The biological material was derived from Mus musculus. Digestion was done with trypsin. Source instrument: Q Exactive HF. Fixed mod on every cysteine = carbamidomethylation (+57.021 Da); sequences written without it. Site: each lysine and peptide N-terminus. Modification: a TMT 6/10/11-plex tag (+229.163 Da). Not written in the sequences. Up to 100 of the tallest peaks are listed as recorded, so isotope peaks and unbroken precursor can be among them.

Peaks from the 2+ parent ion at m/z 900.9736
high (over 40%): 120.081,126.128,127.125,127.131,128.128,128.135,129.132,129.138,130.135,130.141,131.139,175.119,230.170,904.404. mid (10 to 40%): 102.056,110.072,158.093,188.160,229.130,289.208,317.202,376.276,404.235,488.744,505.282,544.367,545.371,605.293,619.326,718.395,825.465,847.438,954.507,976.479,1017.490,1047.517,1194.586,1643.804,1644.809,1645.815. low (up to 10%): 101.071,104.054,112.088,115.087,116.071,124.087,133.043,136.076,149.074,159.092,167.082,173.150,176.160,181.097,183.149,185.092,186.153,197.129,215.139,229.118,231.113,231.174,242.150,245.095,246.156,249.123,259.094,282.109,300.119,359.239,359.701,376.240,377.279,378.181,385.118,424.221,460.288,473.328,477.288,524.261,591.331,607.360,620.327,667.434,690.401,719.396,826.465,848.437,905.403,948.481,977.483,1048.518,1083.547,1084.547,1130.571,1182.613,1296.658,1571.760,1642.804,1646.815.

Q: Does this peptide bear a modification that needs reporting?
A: No, none.

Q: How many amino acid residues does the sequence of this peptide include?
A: 14 residues long.

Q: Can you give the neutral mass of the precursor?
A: Neutral mass = 2 × (m/z − 1.00728) = 1799.933 Da.

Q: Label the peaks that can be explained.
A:
- intact tag, 230.17
- reporter ion, 129.13
- reporter ion, 129.14
- reporter ion, 127.13
- reporter ion, 131.14
- reporter ion, 128.14
- reporter ion, 128.13
- reporter ion, 130.14
- reporter ion, 130.14
- imm. F, 120.08
- reporter ion, 127.13
- y1, 175.12
- reporter ion, 126.13
- b4, 619.33
- b8, 1047.52
- b7, 976.48
- b6, 847.44
- b5, 718.40
- b1, 317.20
- y7, 825.47
- a1, 289.21
- imm. E, 102.06
- b2, 404.24
- y8, 954.51
- b3, 505.28
- y1-NH3, 158.09
- b9, 1194.59
- y2-NH3, 229.13
- a5, 690.40
- a4, 591.33
- a2, 376.24
- b8 isotope, 1048.52
- int. EE, 259.09
- y9, 1083.55
- b6 isotope, 848.44
- y7 isotope, 826.47
- intact tag isotope, 231.17
- a3, 477.29
- y2, 246.16
- y3, 359.24
- imm. R-NH3, 112.09
- y5, 607.36
- b4 isotope, 620.33
- y11, 1296.66
- a7, 948.48
- y4, 460.29
- y10, 1182.61
- int. FT, 249.12
- int. FT-H2O, 231.11
- y9 isotope, 1084.55
- b7 isotope, 977.48
- int. TL-H2O, 197.13
- b5 isotope, 719.40
- int. TL, 215.14
- int. VE, 229.12

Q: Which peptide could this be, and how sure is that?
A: SSTNVEEAFFTLAR (confidence 99%)

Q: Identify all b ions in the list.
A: b1, b2, b3, b4, b5, b6, b7, b8 and b9.

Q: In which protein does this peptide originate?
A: Ras-related protein Rab-8B (Rab8b, P61028), residues 154 to 167.

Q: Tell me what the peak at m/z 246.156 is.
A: You are looking at y2 at m/z 246.156, which corresponds to the last 2 residues (AR), charge 1+.

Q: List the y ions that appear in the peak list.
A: y1, y2, y3, y4, y5, y7, y8, y9, y10 and y11.